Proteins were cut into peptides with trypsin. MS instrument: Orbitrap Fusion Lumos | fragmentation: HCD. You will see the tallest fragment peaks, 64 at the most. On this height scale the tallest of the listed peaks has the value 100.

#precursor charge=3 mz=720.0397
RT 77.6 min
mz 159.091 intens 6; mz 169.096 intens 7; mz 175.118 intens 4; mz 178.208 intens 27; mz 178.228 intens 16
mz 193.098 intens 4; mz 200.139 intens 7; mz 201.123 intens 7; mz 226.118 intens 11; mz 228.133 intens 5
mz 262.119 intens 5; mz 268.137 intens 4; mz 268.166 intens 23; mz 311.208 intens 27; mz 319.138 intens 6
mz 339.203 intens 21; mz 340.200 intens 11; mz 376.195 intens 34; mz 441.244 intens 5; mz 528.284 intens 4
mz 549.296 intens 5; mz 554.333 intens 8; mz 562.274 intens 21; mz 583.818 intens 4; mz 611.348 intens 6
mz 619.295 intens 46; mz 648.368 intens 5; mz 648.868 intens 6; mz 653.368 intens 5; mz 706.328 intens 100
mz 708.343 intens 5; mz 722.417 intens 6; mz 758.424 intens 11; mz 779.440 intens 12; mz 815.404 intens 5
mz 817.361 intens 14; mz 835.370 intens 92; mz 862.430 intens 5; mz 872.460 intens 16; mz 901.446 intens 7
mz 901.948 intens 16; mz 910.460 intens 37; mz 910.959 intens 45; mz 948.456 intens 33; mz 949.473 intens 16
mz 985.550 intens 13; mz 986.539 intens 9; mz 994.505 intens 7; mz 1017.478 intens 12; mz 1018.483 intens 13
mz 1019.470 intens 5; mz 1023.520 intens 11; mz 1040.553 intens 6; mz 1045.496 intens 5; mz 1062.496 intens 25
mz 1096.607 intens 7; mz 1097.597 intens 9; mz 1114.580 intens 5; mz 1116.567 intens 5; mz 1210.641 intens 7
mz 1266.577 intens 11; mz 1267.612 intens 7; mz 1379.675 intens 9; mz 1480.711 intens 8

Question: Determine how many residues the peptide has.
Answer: Residues: 20.

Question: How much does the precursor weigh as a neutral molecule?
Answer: The m/z less the proton mass (1.00728), all multiplied by 3, is 2157.097 Da.

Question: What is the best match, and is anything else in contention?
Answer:
#1 LGPAPK(gg)TLGFNLESGWGSGR (confident, 99%)

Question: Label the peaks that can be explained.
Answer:
159.09: Imm-W
169.10: PA internal
175.12: y1
200.14: NL-CO internal
226.12: GPA internal
228.13: NL internal
262.12: FN internal
268.17: b3
311.21: a4
319.14: GFN internal
339.20: b4
340.20: PK(gg) internal
376.20: y4
441.24: PK(gg)T internal
554.33: PK(gg)TL internal
562.27: y5
611.35: PK(gg)TLG internal
619.30: y6
653.37: b12-H2O^2
706.33: y7
722.42: PAPK(gg)TL internal
758.42: PK(gg)TLGF internal
779.44: b7
817.36: y8-H2O
835.37: y8
901.45: y16-H2O^2
901.95: y16-NH3^2
910.46: y16^2
910.96: y16^2 iso1
948.46: y9
994.51: y18^2
1062.50: y10
1096.61: b10
1266.58: y12
1379.68: y13
1480.71: y14

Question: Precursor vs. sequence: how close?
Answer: The deviation from the calculated m/z of 720.0395 is +0.3 ppm.

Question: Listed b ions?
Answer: b3, b4, b7 and b10.